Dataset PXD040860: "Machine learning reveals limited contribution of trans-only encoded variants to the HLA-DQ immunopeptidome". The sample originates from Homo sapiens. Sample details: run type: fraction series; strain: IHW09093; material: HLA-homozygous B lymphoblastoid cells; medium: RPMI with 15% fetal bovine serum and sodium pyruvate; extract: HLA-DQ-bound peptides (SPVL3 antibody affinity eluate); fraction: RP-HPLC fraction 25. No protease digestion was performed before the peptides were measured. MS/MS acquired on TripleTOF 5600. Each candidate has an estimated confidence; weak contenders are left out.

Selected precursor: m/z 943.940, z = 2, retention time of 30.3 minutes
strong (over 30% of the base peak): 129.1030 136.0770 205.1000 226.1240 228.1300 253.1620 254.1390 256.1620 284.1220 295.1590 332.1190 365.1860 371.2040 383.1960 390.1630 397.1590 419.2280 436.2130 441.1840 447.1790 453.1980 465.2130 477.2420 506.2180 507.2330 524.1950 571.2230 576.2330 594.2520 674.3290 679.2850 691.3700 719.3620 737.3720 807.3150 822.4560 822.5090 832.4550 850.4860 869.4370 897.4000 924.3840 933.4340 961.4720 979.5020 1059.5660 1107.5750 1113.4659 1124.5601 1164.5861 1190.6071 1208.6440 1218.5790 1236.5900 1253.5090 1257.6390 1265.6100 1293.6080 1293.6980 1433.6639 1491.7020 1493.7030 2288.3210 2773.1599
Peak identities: 136.0770 = Imm-Y, 205.1000 = y1, 284.1220 = internal EGP, 365.1860 = b3-H2O, 390.1630 = internal PEY, 594.2520 = y4, 719.3620 = b6-H2O, 737.3720 = b6, 832.4550 = b7-H2O, 961.4720 = b8-H2O, 979.5020 = b8, 1107.5750 = b9, 1218.5790 = b10-H2O, 1236.5900 = b10, 1293.6080 = b11, 1433.6639 = y11
Peptide candidates:
  EPRAPWIEQEGPEYW (99%)
Modifications: none | Explained intensity: 31% | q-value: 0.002